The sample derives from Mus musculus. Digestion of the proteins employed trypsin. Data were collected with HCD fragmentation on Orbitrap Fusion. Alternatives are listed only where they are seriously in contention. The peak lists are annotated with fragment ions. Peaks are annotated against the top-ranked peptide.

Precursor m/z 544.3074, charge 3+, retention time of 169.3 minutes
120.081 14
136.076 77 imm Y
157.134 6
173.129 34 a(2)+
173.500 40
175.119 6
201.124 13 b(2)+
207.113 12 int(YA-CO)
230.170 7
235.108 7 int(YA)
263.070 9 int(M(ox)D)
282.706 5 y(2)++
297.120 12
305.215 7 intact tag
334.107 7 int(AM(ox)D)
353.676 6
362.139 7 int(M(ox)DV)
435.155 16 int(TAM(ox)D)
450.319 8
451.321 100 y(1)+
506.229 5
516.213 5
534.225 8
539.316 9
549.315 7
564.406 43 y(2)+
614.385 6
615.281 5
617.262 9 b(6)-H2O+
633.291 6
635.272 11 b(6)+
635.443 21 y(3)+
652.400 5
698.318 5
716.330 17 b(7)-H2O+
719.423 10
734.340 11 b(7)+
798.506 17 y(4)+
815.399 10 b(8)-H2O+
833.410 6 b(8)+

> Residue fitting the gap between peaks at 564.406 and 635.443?
Observed 71.037, residue mass 71.037, matched to alanine (A).

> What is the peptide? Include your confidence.
TVTAM(ox)DVVYALK(tmtpro) [0.99]

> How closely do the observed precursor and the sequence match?
The theoretical m/z is 544.3064, which gives an error of +1.9 ppm.

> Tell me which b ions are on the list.
b2, b6, b7 and b8.